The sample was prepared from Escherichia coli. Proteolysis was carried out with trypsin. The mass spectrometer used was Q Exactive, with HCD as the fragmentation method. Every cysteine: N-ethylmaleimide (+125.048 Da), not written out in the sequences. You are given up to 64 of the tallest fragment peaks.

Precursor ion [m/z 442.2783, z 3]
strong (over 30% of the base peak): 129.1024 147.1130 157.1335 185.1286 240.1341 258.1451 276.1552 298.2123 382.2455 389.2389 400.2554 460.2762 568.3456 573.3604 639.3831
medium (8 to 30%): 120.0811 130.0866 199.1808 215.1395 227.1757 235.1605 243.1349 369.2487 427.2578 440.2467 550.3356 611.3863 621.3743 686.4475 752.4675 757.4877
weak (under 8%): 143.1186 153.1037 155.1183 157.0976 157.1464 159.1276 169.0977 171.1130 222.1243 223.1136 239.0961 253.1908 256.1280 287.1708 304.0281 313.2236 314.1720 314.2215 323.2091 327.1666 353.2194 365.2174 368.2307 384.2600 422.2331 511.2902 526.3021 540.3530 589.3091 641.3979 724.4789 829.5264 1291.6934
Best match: KALSPAAILALEK (very high)
PTMs: none | Monoisotopic mass: 1323.8126 Da | Order taken from the database: K1-L3, P5-A6
Fragment assignments:
147.1130: y1 +K
276.1552: y2 +E
389.2389: y3 +L
460.2762: y4 +A
573.3604: y5 +L
686.4475: y6 +I
757.4877: y7 +A
313.2236: b3 +KAL
400.2554: b4 +S
568.3456: b6 +PA
639.3831: b7 +A
752.4675: b8 +I
129.1024: y1-H2O
130.0866: y1-NH3
258.1451: y2-H2O
382.2455: b4-H2O
550.3356: b6-H2O
621.3743: b7-H2O
540.3530: a6
611.3863: a7
157.1335: int. AL-CO
169.0977: int. PA
185.1286: int. AL
199.1808: int. IL-CO
215.1395: int. LE-CO
227.1757: int. IL
240.1341: int. PAA
243.1349: int. LE
256.1280: int. SPA
298.2123: int. AIL
314.1720: int. ALE
327.1666: int. SPAA
353.2194: int. PAAI
369.2487: int. AAIL
427.2578: int. LALE